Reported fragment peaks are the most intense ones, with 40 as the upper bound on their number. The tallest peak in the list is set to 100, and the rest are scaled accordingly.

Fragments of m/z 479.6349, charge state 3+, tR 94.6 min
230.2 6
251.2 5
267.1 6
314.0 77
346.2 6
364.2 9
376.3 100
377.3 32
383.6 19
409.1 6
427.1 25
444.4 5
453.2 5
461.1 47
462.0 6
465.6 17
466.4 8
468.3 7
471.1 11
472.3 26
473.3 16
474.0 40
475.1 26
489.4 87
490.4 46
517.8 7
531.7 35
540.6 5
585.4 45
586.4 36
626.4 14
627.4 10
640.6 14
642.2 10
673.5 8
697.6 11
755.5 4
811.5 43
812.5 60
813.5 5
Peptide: [TMT6plex]-LELPEHLK[TMT6plex]
How sure: confident, 99%
Mods: a TMT 6/10/11-plex tag on the N-terminus and a TMT 6/10/11-plex tag on K8
Matched intensity: 57%
Backbone bonds with an ion: 6 of 7
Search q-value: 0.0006
Protein: Riboflavin kinase (RFK, Q969G6)
Protein's organism: Homo sapiens
Observed mass: 1435.883 Da
Peaks accounted for:
* 314.0 = y3^2
* 376.3 = y1
* 377.3 = y1 M+1
* 427.1 = y5^2
* 444.4 = a2
* 472.3 = b2
* 474.0 = precursor-H2O^3
* 489.4 = y2
* 531.7 = b7^2
* 585.4 = b3
* 626.4 = y3
* 755.5 = y4
* 811.5 = b5

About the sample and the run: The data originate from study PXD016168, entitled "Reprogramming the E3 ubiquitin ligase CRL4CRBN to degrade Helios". Source organism: Homo sapiens. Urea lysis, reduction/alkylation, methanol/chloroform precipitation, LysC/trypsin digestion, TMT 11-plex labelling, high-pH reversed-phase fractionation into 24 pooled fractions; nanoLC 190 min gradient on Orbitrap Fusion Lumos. Conditions of this sample: run type: fraction series; strain: Jurkat; material: cells; health: T-cell acute lymphoblastic leukemia cell line; time: 4 hours; tmt channels: vehicle (DMSO) x3, ALV1 1 µM, ALV2 1 µM; fraction: 15. Proteolytic enzyme: trypsin. The peptide ions were fragmented by CID; the mass spectrometer was Orbitrap Fusion Lumos. Fragments were measured at unit resolution, so match them within 0.5 m/z.